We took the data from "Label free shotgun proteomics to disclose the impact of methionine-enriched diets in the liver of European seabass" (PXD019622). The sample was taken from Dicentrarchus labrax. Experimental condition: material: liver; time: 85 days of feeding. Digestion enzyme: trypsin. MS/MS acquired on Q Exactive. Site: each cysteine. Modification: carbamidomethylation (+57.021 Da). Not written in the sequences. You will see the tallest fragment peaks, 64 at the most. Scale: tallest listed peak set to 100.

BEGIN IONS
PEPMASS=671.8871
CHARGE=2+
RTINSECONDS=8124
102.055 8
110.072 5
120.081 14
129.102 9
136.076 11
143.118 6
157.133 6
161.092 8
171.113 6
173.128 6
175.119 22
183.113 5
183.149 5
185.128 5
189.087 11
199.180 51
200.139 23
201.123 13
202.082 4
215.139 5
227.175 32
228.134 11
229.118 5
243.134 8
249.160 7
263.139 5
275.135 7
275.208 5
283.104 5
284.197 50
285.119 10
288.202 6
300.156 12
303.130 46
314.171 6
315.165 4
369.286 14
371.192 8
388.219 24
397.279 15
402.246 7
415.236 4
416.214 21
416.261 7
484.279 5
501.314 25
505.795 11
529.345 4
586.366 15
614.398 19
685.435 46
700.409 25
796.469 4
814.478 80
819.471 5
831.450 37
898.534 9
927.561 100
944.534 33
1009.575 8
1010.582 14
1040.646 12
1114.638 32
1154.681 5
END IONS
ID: TSNIIEAIVNLR
Estimated confidence: very high
PTMs: none
Elemental formula: C58H103N17O19
Calculated mass: 1341.7616 Da
Precursor mass error: -1.5 ppm
Bond coverage: 10 of 11
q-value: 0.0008
Protein: 4-hydroxyphenylpyruvate dioxygenase (hpda, A0A8C4GVK9)
Location: 272-283
Taxon: Dicentrarchus labrax
Precursor neutral mass: 1341.760 Da
Peptide ends: one end was not made by the enzyme
Marked peaks: 102.055 (imm(E)), 157.133 (internal-AI-CO), 161.092 (a2), 175.119 (y1), 185.128 (internal-AI), 189.087 (b2), 199.180 (internal-II-CO), 200.139 (internal-NI-CO), 202.082 (internal-SN), 215.139 (internal-IE-CO), 227.175 (internal-II), 228.134 (internal-NI), 243.134 (internal-IE), 275.135 (a3), 284.197 (internal-AIV), 285.119 (b3-H2O), 288.202 (y2), 303.130 (b3), 314.171 (internal-IEA), 315.165 (internal-SNI), 388.219 (a4), 402.246 (y3), 416.214 (b4), 501.314 (y4), 614.398 (y5), 685.435 (y6), 796.469 (y7-H2O), 814.478 (y7), 927.561 (y8), 1040.646 (y9), 1154.681 (y10)